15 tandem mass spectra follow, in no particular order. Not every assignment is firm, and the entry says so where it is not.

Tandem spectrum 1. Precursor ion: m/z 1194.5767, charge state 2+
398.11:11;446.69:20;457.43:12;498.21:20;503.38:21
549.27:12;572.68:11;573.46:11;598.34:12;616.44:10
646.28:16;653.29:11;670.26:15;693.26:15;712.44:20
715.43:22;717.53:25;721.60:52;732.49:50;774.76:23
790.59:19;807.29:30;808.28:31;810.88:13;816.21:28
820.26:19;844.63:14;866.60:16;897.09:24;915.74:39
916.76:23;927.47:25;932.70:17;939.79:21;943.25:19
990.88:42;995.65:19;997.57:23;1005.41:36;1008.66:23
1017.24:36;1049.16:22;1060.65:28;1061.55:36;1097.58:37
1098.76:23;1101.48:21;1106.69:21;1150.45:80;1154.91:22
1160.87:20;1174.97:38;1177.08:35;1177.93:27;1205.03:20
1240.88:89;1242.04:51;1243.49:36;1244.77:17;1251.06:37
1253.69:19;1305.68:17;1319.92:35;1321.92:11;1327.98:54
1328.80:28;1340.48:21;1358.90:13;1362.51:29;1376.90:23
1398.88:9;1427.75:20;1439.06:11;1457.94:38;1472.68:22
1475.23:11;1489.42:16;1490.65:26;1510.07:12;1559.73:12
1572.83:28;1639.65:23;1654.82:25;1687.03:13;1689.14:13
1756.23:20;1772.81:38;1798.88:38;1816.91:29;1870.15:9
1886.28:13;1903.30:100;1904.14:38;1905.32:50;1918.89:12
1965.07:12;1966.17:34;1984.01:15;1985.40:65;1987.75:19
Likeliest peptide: GAGWLSEDEDSPLDALDLVWAK isolated at M+1
Certainty: confident
Share of listed intensity explained: 26%
Precursor neutral mass: 2387.139 Da (M+1 peak)
Interpreted peaks: a5 457.43 | y4 503.38 | b6 572.68 | y5 616.44 | y7 844.63 | y8 915.74 | y8 iso1 916.76 | b9-18 927.47 | y18^2 1008.66 | b10 1060.65 | y11 1240.88 | y11 iso1 1242.04 | b12 1244.77 | y12 1327.98 | y12 iso1 1328.80 | b14 1472.68 | y15 1687.03 | y17 1903.30 | y17 iso1 1904.14 | b19-18 1966.17 | b19 1984.01

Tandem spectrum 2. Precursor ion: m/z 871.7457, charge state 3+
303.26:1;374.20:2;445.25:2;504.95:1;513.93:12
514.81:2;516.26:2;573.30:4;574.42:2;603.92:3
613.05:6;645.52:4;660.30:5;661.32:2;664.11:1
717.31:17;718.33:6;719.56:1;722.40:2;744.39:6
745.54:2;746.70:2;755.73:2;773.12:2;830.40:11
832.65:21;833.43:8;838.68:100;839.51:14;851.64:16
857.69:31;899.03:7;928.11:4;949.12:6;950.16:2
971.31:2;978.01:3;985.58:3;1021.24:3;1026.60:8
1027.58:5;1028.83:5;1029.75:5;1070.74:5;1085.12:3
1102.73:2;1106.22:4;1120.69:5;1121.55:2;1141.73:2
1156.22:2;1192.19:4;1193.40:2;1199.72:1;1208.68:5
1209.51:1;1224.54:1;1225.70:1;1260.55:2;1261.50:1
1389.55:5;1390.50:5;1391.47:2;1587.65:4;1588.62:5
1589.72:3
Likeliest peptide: [+43.0058]-GPPDFSSDEEREPTPVLGSGAAAAGR
Certainty: likely
Precursor neutral mass: 2612.215 Da
Interpreted peaks: y4 374.20 | y5 445.25 | y12^2 513.93 | y6 516.26 | y7 573.30 | y7 iso1 574.42 | y14-18^2 603.92 | y14^2 613.05 | y8 660.30 | y8 iso1 661.32 | y9 717.31 | y9 iso1 718.33 | y10 830.40 | y25-18^3 or y25-17^3 832.65 | y25^3 838.68 | b17^2 949.12 | y20^2 985.58 | y12 1026.60 | y12 iso1 1027.58 | b21^2 1085.12 | y22^2 1102.73 | b22^2 1120.69 | b23^2 1156.22 | y24^2 1208.68 | b11 1260.55 | b11 iso1 1261.50 | b12 1389.55 | b12 iso1 1390.50 | b14 1587.65 | b14 iso1 1588.62

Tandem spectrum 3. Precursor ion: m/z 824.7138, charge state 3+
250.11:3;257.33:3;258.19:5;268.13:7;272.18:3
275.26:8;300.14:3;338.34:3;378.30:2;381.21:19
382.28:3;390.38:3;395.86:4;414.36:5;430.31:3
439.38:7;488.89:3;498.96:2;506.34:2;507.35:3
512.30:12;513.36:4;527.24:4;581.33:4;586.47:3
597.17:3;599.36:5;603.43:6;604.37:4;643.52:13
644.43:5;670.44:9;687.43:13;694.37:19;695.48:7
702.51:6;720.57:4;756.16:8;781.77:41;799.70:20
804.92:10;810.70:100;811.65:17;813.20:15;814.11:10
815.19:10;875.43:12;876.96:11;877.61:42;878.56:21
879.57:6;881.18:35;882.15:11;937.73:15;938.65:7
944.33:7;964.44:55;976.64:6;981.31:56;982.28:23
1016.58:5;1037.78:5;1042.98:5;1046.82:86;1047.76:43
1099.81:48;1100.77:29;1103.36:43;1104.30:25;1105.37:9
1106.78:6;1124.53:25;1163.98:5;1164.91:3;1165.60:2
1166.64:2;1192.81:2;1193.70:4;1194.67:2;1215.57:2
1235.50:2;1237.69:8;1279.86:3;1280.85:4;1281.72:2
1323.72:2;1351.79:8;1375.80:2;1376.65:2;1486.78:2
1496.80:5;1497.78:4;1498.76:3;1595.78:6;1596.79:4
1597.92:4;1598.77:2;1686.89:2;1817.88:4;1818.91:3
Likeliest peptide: [+43.0058]-SHLMSLYSAC[+57.0215]SSEVPHGPVDQK
Certainty: probable
Share of listed intensity explained: 51%
Precursor neutral mass: 2471.120 Da
Interpreted peaks: b2-18 250.11 | y2-17 258.19 | b2 268.13 | y2 275.26 | b3 381.21 | b3 iso1 382.28 | y3 390.38 | y8^2 439.38 | y9^2 488.89 | b4 512.30 | b4 iso1 513.36 | b5-18 581.33 | y5 586.47 | b5 599.36 | y6 643.52 | y6 iso1 644.43 | b6-18 694.37 | b6-18 iso1 695.48 | y13^2 720.57 | y21^3 781.77 | y15^2 799.70 | b7 875.43 | y8 877.61 | y8 iso1 878.56 | y16^2 881.18 | y17^2 937.73 | y9 976.64 | y18^2 981.31 | y19^2 1046.82 | b20^2 1099.81 | y20^2 1103.36 | a10 1165.60 | b10 1193.70 | b10 iso1 1194.67 | b13 1496.80 | b13 iso1 1497.78 | b14 1595.78 | b14 iso1 1596.79 | y15 1597.92 | y15 iso1 1598.77

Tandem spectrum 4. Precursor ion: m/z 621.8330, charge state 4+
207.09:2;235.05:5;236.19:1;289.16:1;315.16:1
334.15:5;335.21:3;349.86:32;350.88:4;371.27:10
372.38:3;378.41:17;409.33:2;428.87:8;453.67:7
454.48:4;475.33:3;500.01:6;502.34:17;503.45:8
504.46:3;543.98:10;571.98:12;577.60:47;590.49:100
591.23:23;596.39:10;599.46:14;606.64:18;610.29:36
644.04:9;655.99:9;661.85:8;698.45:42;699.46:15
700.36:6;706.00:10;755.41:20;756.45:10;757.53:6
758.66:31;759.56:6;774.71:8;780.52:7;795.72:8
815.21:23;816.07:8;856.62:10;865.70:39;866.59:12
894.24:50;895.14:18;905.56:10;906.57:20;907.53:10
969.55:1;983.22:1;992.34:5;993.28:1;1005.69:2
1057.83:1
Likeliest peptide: KGDSSAEE[+57.0215]LKLATQLTGPVMPVR
Certainty: unlikely
Lower-ranked matches: KGDSSAEELK[+57.0215]LATQLTGPVMPVR (unlikely); KGDSSAE[+57.0215]ELKLATQLTGPVMPVR (unlikely)
The fragments leave the site open.
Precursor neutral mass: 2483.303 Da
Interpreted peaks for the first candidate: y6^2 349.86 | y3 371.27 | y3 iso1 372.38 | y7^2 378.41 | y8^2 428.87 | b5 475.33 | y4 502.34 | b15^3 543.98 | b16^3 577.60 | b17^3 596.39 | b11-18^2 599.46 | b12^2 644.04 | b19^3 661.85 | y6 698.45 | y6 iso1 699.46 | y7 755.41 | y7 iso1 756.45 | b14^2 758.66 | b15^2 815.21 | y8 or b16-18^2 856.62 | b16^2 865.70 | b17^2 894.24 | y16^2 905.56 | y9 969.55 | b19^2 992.34

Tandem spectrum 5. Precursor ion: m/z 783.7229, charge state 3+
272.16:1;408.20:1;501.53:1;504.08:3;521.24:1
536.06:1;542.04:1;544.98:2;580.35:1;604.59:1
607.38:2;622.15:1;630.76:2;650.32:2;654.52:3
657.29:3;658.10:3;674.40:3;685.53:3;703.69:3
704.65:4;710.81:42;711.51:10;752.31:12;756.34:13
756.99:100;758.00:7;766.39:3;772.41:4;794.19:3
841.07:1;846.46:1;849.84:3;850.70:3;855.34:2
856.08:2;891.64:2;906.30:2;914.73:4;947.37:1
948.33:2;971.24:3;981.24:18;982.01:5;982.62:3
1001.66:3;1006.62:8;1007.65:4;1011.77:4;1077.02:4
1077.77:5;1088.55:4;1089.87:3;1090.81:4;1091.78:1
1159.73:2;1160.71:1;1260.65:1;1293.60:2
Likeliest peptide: DYEIESQNPLASPTNTLLGSAK isolated at M+1
Certainty: possible
Precursor neutral mass: 2348.147 Da (M+1 peak)
Interpreted peaks: y11^2 544.98 | b5 650.32 | b12^2 674.40 | y14^2 685.53 | y17^2 849.84 | y18^2 914.73 | y19^2 971.24 | y10 1001.66 | y11 1088.55

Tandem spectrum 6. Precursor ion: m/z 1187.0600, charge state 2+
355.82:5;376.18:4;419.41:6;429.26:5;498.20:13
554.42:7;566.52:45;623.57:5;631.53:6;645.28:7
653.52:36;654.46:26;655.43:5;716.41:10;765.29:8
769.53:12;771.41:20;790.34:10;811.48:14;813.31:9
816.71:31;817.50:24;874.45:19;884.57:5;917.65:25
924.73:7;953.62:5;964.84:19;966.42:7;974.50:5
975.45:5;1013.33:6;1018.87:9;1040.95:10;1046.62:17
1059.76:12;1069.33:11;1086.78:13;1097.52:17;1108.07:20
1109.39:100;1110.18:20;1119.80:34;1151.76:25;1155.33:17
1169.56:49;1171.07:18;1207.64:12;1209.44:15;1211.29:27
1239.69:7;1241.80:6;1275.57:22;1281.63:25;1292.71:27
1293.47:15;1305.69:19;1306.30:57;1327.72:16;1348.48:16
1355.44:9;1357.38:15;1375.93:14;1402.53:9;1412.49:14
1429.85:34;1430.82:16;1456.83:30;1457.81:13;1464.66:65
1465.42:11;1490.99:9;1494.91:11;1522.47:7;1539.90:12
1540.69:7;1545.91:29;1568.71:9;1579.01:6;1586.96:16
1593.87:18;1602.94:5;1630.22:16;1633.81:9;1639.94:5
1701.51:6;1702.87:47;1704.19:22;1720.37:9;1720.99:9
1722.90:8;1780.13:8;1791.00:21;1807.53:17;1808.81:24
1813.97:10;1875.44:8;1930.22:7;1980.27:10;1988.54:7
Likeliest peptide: [+43.0058]-LC[+57.0215]EPEVLNSLEETYSPFFR
Certainty: probable
Share of listed intensity explained: 29%
Precursor neutral mass: 2372.105 Da
Interpreted peaks: b3-17 429.26 | y4 566.52 | y5 653.52 | b6 771.41 | y6 816.71 | b7 884.57 | y7 917.65 | y16^2 964.84 | y8 1046.62 | y18^2 1109.39 | b11 1327.72 | y11 1375.93 | b12 1456.83 | b12 iso1 1457.81 | b13-18 1539.90 | y13 1602.94 | b14-18 1702.87 | b14 1720.99 | b15-17 1791.00

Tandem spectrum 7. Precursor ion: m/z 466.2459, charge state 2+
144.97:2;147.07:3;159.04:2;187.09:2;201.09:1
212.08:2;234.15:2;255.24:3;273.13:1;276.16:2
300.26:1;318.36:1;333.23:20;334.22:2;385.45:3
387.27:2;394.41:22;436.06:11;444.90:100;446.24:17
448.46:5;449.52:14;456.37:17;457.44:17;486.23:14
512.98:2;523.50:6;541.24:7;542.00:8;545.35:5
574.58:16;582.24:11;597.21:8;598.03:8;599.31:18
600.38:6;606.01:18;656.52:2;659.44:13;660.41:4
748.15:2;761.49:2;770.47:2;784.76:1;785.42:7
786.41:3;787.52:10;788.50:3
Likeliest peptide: [+43.0058]-TQNVLGEK
Certainty: probable
Share of listed intensity explained: 43%
Precursor neutral mass: 930.477 Da
Interpreted peaks: b1 144.97 | y1 147.07 | b2-18 255.24 | y2 276.16 | y3 333.23 | b3 387.27 | y7^2 394.41 | y4 446.24 | precursor-18^2 457.44 | b4 486.23 | y5 545.35 | b5-17 582.24 | b5 599.31 | b5 iso1 600.38 | y6 659.44 | y6 iso1 660.41 | y7-17 770.47 | b7 785.42 | b7 iso1 786.41 | y7 787.52 | y7 iso1 788.50

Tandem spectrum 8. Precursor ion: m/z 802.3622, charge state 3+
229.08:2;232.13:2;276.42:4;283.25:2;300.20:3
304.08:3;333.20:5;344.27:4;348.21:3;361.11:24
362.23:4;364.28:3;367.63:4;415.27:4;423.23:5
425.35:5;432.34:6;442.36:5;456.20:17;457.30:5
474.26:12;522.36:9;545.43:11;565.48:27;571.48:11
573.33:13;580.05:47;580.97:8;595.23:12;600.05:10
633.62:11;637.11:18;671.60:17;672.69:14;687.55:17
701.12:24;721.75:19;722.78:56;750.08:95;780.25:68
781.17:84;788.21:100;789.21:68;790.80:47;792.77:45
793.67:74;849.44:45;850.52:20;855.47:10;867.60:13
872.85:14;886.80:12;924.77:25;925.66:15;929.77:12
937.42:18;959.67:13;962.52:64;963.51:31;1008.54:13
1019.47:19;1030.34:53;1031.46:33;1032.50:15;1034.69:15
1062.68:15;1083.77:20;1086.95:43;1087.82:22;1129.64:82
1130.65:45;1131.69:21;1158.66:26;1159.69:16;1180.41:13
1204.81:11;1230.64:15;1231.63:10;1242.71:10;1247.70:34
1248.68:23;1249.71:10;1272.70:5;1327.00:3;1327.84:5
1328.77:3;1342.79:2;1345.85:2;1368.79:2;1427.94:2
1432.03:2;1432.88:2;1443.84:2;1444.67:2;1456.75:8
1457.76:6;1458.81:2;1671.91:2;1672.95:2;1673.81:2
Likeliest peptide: not identified
Precursor neutral mass: 2404.065 Da

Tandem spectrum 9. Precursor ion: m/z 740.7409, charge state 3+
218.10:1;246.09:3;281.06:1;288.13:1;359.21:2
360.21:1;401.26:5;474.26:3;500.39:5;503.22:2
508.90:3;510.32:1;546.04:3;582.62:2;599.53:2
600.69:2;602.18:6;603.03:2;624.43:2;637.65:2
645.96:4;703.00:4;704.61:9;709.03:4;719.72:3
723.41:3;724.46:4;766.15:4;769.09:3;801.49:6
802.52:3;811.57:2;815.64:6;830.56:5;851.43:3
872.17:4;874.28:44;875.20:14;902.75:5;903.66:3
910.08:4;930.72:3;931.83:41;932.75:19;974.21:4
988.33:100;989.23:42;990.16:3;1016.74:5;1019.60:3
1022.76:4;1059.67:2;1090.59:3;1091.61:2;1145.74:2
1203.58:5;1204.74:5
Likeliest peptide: [+57.0215]-GMLDPLEVHLLDFPNIVIK
Certainty: unlikely
Lower-ranked matches: GM[+57.0215]LDPLEVHLLDFPNIVIK (unlikely)
The fragments leave the site open.
Precursor neutral mass: 2219.201 Da
Interpreted peaks for the first candidate: b2 246.09 | b4 474.26 | y12^2 704.61 | y13^2 769.09 | y7 830.56 | y15^2 874.28 | y16^2 or b16^2 931.83 | y17^2 988.33

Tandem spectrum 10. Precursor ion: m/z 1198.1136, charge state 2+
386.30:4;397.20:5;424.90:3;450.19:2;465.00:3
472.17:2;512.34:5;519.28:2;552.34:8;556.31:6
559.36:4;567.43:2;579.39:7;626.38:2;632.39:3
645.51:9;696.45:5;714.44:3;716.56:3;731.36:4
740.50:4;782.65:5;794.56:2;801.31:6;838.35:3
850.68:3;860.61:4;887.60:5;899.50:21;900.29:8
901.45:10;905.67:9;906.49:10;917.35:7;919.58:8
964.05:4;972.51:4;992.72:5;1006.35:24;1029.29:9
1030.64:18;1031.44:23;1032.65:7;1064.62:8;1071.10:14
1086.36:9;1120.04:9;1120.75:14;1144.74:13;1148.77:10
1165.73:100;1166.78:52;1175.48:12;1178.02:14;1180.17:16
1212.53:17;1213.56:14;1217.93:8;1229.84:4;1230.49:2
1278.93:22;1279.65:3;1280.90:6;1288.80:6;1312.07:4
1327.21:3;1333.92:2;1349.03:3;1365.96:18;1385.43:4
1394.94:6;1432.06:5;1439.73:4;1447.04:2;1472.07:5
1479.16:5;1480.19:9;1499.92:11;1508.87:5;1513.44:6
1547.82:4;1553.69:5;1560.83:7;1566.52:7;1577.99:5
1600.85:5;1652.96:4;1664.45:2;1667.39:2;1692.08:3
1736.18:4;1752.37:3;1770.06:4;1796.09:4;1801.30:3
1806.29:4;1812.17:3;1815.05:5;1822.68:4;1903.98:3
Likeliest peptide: [+43.0058]-NVEPFTSVLSLPYPFASEINK
Certainty: probable
Share of listed intensity explained: 34%
Precursor neutral mass: 2394.213 Da
Interpreted peaks: b3 386.30 | b6-17 714.44 | y8-18 887.60 | b8-18 899.50 | y8 905.67 | b9 1030.64 | y20^2 1120.04 | y10-17 1148.77 | y10 1165.73 | y10 iso1 1166.78 | y11 1278.93 | y12 1365.96 | y14 1577.99

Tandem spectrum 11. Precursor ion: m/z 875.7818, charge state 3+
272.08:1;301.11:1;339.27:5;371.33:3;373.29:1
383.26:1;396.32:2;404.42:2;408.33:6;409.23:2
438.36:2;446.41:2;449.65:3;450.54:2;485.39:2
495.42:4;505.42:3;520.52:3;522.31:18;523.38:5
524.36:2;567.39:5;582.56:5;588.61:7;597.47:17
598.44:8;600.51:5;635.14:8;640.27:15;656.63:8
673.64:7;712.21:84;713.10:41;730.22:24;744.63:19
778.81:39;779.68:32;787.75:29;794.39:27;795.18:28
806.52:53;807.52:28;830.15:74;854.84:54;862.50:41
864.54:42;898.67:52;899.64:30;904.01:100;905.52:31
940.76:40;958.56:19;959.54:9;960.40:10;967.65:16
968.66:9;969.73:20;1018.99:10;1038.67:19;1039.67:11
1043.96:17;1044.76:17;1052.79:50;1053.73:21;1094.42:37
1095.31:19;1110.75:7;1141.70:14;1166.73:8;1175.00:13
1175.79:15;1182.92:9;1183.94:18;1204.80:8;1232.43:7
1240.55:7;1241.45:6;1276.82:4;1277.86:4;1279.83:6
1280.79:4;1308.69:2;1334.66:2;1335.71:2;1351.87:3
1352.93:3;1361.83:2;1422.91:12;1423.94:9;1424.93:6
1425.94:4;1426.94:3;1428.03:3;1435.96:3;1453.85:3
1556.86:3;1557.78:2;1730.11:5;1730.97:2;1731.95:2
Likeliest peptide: [+57.0215]-QKVEGTEPTTAFNLFVGNLNFNK
Certainty: possible
Lower-ranked matches: QKVEGTE[+57.0215]PTTAFNLFVGNLNFNK (unlikely); QKVE[+57.0215]GTEPTTAFNLFVGNLNFNK (unlikely); QK[+57.0215]VEGTEPTTAFNLFVGNLNFNK (unlikely)
The fragments leave the site open.
Precursor neutral mass: 2624.324 Da
Interpreted peaks for the first candidate: y3 408.33 | y3 iso1 409.23 | y4 522.31 | y4 iso1 523.38 | b11^2 600.51 | y11^2 640.27 | b14^2 787.75 | y7 806.52 | y7 iso1 807.52 | y8 905.52 | b19-18^2 or b19-17^2 1043.96 | b19^2 or y9 1052.79 | b10-18 1110.75 | y11 1279.83 | y11 iso1 1280.79 | b14-17 1556.86 | b14-17 iso1 1557.78

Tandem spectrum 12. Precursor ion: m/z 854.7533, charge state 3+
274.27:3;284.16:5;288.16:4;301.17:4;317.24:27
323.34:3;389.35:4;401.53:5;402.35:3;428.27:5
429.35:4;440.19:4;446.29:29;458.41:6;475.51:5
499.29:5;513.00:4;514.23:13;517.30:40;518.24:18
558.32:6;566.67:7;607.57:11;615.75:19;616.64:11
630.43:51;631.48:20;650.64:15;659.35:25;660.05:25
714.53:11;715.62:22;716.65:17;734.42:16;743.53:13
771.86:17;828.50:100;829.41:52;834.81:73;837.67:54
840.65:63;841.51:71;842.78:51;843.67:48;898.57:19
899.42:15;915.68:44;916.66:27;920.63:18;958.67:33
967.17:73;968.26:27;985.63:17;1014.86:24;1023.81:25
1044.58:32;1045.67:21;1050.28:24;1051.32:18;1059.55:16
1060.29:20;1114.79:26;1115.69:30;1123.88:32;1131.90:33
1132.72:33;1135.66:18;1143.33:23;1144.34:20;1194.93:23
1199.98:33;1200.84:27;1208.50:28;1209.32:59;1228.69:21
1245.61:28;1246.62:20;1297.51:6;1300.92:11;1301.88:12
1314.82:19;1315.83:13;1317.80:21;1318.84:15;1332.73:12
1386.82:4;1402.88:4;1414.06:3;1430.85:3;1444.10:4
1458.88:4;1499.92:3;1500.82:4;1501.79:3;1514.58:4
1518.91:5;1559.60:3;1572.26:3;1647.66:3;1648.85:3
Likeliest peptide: WNTDNTLGTEISWENK[+43.0058]LAEGLK
Certainty: probable
Share of listed intensity explained: 35%
Precursor neutral mass: 2561.238 Da
Interpreted peaks: b2-17 284.16 | b2 301.17 | y3 317.24 | y7^2 401.53 | y4-18 428.27 | y4 446.29 | y8^2 458.41 | y5 517.30 | y5 iso1 518.24 | y6 630.43 | y6 iso1 631.48 | y11^2 659.35 | y8-17 898.57 | y8 915.68 | y8 iso1 916.66 | b16^2 967.17 | y18^2 or b17^2 1023.81 | y9 1044.58 | y9 iso1 1045.67 | b18-18^2 1050.28 | b19-18^2 1114.79 | b19^2 1123.88 | y20^2 1131.90 | b21^2 1208.50 | b11 1245.61 | b11 iso1 1246.62 | y11 1317.80 | y11 iso1 1318.84 | b12 1332.73 | y12 1430.85 | b14 1647.66 | b14 iso1 1648.85

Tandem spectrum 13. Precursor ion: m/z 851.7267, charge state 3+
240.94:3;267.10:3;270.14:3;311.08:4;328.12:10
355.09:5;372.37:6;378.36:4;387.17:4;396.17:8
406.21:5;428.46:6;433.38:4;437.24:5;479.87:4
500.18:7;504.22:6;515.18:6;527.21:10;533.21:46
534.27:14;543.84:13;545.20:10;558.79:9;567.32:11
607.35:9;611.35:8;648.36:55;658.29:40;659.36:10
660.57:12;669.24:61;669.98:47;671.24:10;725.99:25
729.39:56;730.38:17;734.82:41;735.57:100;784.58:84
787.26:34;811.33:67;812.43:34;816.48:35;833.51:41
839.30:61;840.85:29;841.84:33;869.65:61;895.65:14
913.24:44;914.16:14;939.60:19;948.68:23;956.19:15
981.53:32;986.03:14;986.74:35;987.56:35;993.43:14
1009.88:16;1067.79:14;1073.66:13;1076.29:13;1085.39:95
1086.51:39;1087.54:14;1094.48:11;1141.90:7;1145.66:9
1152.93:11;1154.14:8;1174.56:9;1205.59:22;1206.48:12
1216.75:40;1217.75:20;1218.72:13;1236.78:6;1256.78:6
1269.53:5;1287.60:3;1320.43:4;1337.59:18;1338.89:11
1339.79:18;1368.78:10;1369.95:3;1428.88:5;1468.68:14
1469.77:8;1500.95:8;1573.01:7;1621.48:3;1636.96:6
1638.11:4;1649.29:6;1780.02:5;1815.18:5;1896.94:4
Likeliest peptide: [+43.0058]-VLEC[+57.0215]LASGIVMPDGSGIYDPC[+57.0215]EK
Certainty: probable
Share of listed intensity explained: 57%
Precursor neutral mass: 2552.158 Da
Interpreted peaks: y4^2 267.10 | y6^2 406.21 | y4-18 515.18 | b4-18 527.21 | y4 533.21 | y4 iso1 534.27 | b4 545.20 | y5 648.36 | b5 658.29 | b5 iso1 659.36 | y12-18^2 660.57 | y12^2 669.24 | y13-18^2 725.99 | b6 729.39 | b6 iso1 730.38 | y13^2 734.82 | y14^2 784.58 | b15^2 787.26 | y6 811.33 | y6 iso1 812.43 | b7 816.48 | y15^2 840.85 | y16^2 869.65 | y17^2 913.24 | y18-18^2 939.60 | y18^2 948.68 | y8 981.53 | b9 986.74 | y20-18^2 1076.29 | y20^2 1085.39 | b11 1216.75 | b11 iso1 1217.75 | y12 1337.59 | b13 1428.88 | y13 1468.68 | y13 iso1 1469.77 | b15 1573.01

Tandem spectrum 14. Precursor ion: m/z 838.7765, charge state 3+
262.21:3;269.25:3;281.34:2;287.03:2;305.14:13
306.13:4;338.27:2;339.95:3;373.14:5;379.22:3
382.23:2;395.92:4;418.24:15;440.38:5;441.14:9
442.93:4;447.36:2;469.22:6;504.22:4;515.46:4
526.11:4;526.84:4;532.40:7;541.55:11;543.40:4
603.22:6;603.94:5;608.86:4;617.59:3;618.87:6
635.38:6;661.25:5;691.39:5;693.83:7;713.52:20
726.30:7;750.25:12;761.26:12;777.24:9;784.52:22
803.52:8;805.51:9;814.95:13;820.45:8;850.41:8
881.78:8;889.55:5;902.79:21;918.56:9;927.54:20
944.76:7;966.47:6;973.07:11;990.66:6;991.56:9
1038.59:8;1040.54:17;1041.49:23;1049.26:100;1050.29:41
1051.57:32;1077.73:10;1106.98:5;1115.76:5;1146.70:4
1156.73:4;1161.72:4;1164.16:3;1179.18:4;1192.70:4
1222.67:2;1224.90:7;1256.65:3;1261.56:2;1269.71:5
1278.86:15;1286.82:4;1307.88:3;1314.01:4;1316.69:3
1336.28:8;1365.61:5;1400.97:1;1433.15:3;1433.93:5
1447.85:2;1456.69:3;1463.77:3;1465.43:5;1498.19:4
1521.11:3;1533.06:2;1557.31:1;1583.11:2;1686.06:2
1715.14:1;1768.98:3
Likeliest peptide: [+43.0058]-NFLPILFNLYGQPVAAGDTPAPR
Certainty: probable
Share of listed intensity explained: 38%
Precursor neutral mass: 2513.308 Da
Interpreted peaks: b2 305.14 | b3 418.24 | y4 440.38 | b4 515.46 | y5 541.55 | y13^2 618.87 | y7 713.52 | y8 784.52 | y19-18^2 991.56 | y20-18^2 or y20-17^2 1040.54 | y20^2 1049.26 | y11 1051.57 | b20-18^2 1077.73 | b9 1115.76 | y22^2 1179.18 | b10 1278.86 | b12 1463.77

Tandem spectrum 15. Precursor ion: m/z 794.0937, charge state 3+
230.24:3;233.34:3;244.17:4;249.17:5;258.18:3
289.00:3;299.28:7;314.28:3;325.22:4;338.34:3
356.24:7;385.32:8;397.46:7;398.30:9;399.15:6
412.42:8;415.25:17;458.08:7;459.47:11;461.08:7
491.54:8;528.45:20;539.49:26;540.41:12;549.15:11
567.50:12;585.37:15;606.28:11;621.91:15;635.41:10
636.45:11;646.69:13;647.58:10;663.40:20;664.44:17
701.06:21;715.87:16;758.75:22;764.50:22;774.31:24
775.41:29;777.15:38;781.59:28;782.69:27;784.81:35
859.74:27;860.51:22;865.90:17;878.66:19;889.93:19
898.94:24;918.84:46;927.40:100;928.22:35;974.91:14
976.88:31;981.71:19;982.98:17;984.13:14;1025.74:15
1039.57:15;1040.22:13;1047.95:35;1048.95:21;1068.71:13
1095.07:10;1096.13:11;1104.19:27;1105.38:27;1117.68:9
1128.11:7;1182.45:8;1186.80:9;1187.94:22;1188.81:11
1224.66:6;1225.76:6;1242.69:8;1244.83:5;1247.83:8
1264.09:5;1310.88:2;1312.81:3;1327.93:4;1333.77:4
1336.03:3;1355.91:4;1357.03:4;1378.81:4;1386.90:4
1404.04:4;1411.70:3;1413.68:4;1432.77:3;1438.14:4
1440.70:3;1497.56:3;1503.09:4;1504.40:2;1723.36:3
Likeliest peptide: TAIELGPLWSSSLFNTGFLK[+43.0058]R
Certainty: probable
Share of listed intensity explained: 31%
Precursor neutral mass: 2379.259 Da
Interpreted peaks: y3^2 230.24 | a3 258.18 | b4 415.25 | y3 459.47 | b5 528.45 | b6 585.37 | y4 606.28 | b12^2 621.91 | y5 663.40 | y6 764.50 | b16^2 859.74 | y7 878.66 | y15^2 898.94 | y16^2 927.40 | b9 981.71 | y8 1025.74 | y18^2 1047.95 | b10 1068.71 | b12-18 1224.66 | y10 1225.76 | b12 1242.69 | y11 1312.81 | b13 1355.91 | b13 iso1 1357.03

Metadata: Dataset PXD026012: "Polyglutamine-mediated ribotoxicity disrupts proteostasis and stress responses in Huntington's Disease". The study's record names Homo sapiens and Mus musculus. The study asks how polyglutamine-expanded huntingtin disrupts translation, leading to ribosome pausing, collisions and eIF5A depletion in Huntington's disease models. Proteomics was done on isolated polysomes, including RNase-digested polysomes, and on detergent-resistant aggregate fractions from HD mouse brain and cultured cells. Protease for the digest: trypsin. Fragment m/z values are accurate only to about 0.5.